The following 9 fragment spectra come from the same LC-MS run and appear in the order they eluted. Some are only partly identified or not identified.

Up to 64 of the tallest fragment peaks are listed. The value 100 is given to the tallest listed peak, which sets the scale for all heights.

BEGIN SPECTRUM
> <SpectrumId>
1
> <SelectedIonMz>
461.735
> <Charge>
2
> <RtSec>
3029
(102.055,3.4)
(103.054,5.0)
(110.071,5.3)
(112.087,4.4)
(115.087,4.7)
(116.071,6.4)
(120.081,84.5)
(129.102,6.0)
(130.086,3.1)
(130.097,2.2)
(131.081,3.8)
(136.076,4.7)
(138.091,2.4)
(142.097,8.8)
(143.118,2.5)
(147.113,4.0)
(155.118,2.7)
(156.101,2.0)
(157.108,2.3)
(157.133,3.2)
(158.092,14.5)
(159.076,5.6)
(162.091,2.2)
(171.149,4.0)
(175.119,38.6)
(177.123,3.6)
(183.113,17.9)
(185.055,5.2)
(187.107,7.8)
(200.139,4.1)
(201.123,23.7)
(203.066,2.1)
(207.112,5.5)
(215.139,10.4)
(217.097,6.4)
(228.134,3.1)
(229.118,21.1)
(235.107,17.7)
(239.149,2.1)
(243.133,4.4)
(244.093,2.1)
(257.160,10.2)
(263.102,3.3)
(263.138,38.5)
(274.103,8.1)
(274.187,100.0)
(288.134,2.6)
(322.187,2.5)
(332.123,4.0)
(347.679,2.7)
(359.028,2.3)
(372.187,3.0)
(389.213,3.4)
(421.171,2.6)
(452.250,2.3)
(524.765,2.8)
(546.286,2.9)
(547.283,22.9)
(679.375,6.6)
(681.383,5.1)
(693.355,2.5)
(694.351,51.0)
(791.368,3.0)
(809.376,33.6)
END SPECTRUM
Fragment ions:
175.119 y1 +R
274.187 y2 +V
389.213 y3 +D
547.283 y5 +SA
694.351 y6 +F
347.679 y6++
809.376 y7 +D
229.118 b2 +ID
157.108 y1-H2O
158.092 y1-NH3
257.160 y2-NH3
372.187 y3-NH3
791.368 y7-H2O
201.123 a2
131.081 int. SA-CO
159.076 int. SA
207.112 int. FS-CO
217.097 int. FS-H2O
235.107 int. FS
263.102 int. DF
274.103 int. SAD
421.171 int. DFSA
112.087 Imm-R-NH3
120.081 Imm-F
What it could be:
  IDFSADVR (prob. 0.95)
Mods: none

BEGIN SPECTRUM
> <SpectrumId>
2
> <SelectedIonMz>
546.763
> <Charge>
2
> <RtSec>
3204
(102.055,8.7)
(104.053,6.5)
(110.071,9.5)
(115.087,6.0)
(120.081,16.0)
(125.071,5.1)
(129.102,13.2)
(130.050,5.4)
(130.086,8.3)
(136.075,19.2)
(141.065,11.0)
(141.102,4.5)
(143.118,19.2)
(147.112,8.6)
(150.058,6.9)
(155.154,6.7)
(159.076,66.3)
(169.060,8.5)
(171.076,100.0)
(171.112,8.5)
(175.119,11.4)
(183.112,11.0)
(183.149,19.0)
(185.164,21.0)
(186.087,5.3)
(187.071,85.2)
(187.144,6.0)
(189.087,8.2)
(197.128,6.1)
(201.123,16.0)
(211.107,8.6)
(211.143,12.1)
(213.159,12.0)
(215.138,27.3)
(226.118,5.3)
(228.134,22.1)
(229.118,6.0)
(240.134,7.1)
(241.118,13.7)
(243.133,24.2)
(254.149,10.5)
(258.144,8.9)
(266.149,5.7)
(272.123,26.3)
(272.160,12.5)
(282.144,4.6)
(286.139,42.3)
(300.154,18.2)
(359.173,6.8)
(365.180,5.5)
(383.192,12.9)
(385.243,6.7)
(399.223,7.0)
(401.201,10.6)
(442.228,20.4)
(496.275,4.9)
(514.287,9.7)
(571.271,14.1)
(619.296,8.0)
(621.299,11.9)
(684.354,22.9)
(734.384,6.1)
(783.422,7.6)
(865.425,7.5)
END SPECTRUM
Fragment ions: none
What it could be: no peptide assigned

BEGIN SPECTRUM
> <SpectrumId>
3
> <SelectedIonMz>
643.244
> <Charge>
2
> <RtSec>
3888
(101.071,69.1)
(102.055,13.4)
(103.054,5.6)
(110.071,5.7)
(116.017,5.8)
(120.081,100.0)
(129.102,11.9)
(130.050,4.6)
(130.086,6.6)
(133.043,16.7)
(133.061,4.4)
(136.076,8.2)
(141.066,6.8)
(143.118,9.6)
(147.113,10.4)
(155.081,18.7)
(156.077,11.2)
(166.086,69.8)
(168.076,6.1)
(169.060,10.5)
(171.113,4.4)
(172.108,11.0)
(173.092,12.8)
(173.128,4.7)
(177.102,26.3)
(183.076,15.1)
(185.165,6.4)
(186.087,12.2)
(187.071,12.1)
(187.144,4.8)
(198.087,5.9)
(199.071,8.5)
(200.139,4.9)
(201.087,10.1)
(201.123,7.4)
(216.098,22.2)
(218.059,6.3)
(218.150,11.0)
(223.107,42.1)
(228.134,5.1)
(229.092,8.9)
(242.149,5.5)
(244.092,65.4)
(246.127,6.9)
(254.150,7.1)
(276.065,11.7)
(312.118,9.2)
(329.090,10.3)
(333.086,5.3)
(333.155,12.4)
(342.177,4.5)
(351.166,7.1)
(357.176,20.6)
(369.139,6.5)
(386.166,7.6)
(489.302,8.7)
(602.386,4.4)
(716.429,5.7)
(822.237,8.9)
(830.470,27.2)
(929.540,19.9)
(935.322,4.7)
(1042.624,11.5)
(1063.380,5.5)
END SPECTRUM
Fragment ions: none
What it could be: no reliable match

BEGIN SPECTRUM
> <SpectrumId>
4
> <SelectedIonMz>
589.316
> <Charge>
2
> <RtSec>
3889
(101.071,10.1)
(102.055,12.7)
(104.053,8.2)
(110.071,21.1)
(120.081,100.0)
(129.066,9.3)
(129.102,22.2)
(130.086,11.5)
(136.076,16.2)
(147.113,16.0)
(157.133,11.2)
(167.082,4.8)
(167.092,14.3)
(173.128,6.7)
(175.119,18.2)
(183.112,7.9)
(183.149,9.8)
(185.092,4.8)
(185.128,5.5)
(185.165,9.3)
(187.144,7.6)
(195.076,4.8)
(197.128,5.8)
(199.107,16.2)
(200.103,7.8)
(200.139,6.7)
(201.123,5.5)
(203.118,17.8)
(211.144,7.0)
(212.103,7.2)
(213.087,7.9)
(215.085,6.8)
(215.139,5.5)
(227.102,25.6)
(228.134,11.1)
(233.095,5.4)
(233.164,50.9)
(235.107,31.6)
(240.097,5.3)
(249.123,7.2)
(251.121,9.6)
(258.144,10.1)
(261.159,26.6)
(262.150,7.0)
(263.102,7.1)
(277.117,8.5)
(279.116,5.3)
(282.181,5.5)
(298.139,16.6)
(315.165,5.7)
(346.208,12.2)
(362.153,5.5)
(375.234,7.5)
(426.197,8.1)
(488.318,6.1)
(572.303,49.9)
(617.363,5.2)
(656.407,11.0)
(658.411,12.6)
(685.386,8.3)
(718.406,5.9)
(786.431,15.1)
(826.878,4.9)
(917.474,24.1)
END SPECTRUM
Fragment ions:
147.113 y1 +K
346.208 y3 +AQ
572.303 y5 +PE
685.386 y6 +I
786.431 y7 +T
917.474 y8 +M
261.159 b2 +IF
129.102 y1-H2O
130.086 y1-NH3
258.144 y2-NH3
233.164 a2
298.139 int. PEA
426.197 int. PEAQ
101.071 Imm-Q
102.055 Imm-E
104.053 Imm-M
120.081 Imm-F
What it could be:
  IFMTIPEAQK (prob. 0.95)
Mods: none

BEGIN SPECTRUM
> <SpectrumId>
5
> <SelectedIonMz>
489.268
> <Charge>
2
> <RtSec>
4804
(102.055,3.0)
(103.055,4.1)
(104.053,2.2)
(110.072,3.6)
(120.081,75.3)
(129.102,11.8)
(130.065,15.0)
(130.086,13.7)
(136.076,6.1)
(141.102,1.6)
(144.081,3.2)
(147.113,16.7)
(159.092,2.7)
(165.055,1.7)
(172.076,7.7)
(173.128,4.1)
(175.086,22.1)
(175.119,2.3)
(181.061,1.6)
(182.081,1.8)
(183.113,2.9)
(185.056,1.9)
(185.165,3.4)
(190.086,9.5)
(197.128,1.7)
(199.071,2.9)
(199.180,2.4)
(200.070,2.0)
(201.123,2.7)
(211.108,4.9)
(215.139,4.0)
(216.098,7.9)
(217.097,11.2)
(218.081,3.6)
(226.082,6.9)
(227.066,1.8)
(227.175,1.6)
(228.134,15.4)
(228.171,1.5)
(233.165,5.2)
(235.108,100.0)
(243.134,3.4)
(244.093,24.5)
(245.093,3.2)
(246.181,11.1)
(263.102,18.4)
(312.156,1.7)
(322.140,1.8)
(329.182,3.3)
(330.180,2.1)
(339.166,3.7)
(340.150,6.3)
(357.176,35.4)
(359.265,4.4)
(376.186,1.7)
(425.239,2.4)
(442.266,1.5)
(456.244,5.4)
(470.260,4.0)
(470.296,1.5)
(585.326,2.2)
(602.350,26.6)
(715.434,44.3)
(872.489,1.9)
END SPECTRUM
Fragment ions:
147.113 y1 +K
246.181 y2 +V
359.265 y3 +L
602.350 y5 +NE
715.434 y6 +I
263.102 b2 +DF
376.186 b3 +I
129.102 y1-H2O
130.086 y1-NH3
228.171 y2-H2O
470.296 y4-H2O
585.326 y5-NH3
245.093 b2-H2O
235.108 a2
215.139 int. EL-CO
216.098 int. NE-CO
226.082 int. NE-H2O
228.134 int. IN
243.134 int. EL
244.093 int. NE
339.166 int. INE-H2O
357.176 int. INE
456.244 int. NELV
470.260 int. INEL
102.055 Imm-E
120.081 Imm-F
What it could be:
  DFINELVK (prob. 0.80)

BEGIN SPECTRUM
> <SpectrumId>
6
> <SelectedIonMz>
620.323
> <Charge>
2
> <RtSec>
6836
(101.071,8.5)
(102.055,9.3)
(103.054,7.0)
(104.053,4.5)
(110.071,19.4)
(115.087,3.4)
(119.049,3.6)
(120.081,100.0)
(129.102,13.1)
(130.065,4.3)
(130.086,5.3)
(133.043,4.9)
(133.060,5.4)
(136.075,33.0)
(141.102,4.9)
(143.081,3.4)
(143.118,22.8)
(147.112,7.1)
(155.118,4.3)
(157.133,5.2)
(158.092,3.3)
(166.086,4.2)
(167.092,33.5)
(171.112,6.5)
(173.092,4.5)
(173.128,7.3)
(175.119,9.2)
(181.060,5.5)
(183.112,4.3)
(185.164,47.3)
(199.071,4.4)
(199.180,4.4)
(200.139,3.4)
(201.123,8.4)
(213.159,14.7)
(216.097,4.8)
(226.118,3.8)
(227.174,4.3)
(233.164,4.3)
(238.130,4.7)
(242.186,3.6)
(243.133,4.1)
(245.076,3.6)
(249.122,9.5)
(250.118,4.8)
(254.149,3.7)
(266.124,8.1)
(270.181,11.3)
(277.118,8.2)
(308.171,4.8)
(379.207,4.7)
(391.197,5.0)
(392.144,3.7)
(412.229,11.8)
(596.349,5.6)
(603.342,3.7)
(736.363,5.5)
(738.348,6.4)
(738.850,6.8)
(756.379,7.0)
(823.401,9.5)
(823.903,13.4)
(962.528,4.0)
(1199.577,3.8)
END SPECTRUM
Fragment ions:
175.119 y1 +R
736.363 y6
962.528 y8 +LI
391.197 b3 +NYL
158.092 y1-NH3
250.118 a2
102.055 Imm-E
104.053 Imm-M
136.075 Imm-Y
What it could be:
  NYLIEMITSR (prob. 0.45)

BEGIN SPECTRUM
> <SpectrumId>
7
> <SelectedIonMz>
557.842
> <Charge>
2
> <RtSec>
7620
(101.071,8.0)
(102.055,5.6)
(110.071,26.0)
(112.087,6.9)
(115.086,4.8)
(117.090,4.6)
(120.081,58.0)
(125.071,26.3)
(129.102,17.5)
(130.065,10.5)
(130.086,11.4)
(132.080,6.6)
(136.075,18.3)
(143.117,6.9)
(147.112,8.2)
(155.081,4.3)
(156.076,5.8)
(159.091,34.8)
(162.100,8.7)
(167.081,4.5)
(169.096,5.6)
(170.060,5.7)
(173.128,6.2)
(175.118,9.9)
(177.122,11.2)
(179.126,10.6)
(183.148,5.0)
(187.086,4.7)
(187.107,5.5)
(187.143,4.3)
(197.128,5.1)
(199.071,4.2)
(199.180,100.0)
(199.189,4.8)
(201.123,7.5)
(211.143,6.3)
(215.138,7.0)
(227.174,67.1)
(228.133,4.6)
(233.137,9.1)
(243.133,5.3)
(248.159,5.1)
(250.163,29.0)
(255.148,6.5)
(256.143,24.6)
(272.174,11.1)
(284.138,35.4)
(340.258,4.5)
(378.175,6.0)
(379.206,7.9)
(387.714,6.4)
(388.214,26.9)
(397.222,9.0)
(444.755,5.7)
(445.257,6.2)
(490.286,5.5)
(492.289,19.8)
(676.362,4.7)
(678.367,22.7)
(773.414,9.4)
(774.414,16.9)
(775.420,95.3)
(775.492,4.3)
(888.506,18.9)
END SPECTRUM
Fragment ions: none
What it could be: unidentified

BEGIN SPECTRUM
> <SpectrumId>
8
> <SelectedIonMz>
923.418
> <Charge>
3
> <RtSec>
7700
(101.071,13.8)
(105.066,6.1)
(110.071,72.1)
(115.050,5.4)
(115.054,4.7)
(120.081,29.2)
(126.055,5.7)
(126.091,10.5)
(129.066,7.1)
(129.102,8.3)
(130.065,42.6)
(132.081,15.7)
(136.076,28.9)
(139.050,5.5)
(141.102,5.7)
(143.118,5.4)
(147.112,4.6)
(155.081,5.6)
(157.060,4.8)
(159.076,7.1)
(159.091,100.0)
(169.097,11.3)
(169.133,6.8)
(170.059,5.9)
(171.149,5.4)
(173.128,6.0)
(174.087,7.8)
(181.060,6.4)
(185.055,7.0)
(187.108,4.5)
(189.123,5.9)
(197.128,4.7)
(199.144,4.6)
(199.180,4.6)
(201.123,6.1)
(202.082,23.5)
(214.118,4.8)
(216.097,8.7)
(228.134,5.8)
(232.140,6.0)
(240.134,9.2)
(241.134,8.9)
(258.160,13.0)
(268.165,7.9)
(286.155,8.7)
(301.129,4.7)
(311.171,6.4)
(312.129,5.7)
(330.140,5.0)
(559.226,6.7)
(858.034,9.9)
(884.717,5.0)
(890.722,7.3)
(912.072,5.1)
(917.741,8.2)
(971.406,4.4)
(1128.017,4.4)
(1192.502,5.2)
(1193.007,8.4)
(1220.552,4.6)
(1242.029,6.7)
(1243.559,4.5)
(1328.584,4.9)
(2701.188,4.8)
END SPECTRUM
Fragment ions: none
What it could be: unassigned

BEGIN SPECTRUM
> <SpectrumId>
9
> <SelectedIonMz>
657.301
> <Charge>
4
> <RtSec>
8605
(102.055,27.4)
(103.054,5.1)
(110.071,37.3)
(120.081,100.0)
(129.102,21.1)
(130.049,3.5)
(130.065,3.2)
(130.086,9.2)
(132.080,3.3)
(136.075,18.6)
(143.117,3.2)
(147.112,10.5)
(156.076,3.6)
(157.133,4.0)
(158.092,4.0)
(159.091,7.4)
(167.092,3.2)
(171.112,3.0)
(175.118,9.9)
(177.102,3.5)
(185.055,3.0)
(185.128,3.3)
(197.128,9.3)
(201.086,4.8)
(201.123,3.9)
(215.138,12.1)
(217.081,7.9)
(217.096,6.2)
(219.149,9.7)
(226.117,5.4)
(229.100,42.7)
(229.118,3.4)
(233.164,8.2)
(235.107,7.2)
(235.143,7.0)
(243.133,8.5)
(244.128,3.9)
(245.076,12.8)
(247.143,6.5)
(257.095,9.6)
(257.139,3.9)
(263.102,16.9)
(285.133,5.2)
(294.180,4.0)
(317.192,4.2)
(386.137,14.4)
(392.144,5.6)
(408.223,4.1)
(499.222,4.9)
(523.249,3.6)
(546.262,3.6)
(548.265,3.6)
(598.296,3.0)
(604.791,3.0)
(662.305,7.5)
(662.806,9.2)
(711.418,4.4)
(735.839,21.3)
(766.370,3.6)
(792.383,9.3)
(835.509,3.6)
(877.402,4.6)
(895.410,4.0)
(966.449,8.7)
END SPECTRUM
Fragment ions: none
What it could be: no reliable match

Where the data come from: The sample originates from Brugia malayi. Sample conditions: material: microfilariae; time: microfilariae; treatment: PNGase F deglycosylation in 18O water; extract: total tryptic peptides (no enrichment). Protease for the digest: trypsin. Precursors were fragmented using HCD; instrument: Q Exactive.